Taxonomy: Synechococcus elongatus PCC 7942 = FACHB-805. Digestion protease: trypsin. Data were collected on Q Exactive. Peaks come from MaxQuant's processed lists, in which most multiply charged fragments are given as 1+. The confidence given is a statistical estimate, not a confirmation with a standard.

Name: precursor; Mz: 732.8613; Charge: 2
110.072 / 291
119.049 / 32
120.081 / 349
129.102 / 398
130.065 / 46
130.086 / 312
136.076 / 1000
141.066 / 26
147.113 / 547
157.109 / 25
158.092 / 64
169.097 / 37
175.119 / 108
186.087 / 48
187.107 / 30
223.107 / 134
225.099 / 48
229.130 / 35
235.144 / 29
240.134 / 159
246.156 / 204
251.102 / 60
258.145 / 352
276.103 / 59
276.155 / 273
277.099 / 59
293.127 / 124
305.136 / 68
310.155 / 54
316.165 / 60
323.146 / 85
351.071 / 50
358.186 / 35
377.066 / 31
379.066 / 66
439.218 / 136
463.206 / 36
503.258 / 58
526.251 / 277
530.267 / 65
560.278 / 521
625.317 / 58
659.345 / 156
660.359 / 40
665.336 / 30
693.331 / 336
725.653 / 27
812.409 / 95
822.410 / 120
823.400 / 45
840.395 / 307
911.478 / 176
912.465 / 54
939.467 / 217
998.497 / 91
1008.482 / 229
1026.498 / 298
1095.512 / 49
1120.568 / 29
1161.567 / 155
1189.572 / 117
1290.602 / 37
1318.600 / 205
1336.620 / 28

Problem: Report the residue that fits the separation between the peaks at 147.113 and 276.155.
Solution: The interval measures 129.042 and matches glutamate (E), residue mass 129.043.

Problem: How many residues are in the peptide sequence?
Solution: It contains 12 residues.

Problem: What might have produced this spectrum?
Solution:
1. RSNATYFVSYEK (confidence 99%)

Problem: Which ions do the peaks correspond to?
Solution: 120.081 (imm(F)), 129.102 (y1-H2O), 130.086 (y1-NH3), 136.076 (imm(Y)), 147.113 (y1), 158.092 (NA-CO internal), 169.097 (VS-H2O internal), 186.087 (NA internal), 187.107 (VS internal), 223.107 (SY-CO internal), 251.102 (SY internal), 258.145 (y2-H2O), 276.155 (y2), 358.186 (b3), 439.218 (y3), 526.251 (y4), 530.267 (b5), 625.317 (y5), 665.336 (a6), 693.331 (b6), 812.409 (a7), 840.395 (b7), 911.478 (a8), 939.467 (b8), 998.497 (a9), 1008.482 (b9-H2O), 1026.498 (b9), 1161.567 (a10), 1189.572 (b10), 1290.602 (y11-H2O), 1318.600 (b11)